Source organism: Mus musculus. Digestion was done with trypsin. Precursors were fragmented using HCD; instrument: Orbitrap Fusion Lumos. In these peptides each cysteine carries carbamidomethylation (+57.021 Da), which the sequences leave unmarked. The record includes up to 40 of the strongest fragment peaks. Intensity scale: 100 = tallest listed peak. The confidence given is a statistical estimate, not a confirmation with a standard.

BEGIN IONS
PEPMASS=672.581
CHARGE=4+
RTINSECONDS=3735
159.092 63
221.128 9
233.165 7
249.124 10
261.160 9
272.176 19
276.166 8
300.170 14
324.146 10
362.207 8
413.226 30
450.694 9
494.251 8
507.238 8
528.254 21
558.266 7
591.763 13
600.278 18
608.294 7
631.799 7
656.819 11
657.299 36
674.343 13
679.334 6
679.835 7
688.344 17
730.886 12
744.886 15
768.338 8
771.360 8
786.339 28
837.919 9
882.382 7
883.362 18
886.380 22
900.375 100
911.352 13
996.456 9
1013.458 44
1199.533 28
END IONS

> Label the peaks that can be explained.
159.092 -> imm. W, 221.128 -> internal-TF-CO, 233.165 -> internal-FL-CO, 249.124 -> internal-TF, 261.160 -> internal-FL, 272.176 -> internal-IW-CO, 276.166 -> y(2), 300.170 -> internal-IW, 324.146 -> internal-WH, 362.207 -> internal-TFL, 413.226 -> y(3), 450.694 -> y(7)++, 494.251 -> b(4), 507.238 -> y(8)++, 528.254 -> y(4), 558.266 -> b(9)++, 591.763 -> y(9)-NH3++, 600.278 -> y(9)++, 608.294 -> b(5), 631.799 -> b(10)++, 656.819 -> y(10)++, 657.299 -> y(5), 679.334 -> b(11)-H2O++, 679.835 -> b(11)-NH3++, 688.344 -> b(11)++, 744.886 -> b(12)++, 768.338 -> y(6)-H2O, 771.360 -> b(6), 786.339 -> y(6), 837.919 -> b(13)++, 882.382 -> y(7)-H2O, 883.362 -> y(7)-NH3, 886.380 -> b(7), 900.375 -> y(7), 996.456 -> b(8)-H2O, 1013.458 -> y(8), 1199.533 -> y(9)

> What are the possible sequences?
1) GIWHNYDKTFLIWINEEDHTR (prob. 0.99)

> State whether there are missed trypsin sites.
n = 1; after K8.

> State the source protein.
Creatine kinase S-type, mitochondrial (Ckmt2, Q6P8J7), residues 250 to 270.

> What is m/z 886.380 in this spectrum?
The signal at m/z 886.380 corresponds to b(7), namely the first 7 residues (GIWHNYD), charge 1+.

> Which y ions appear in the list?
y2, y3, y4, y5, y6, y7, y8, y9 and y10.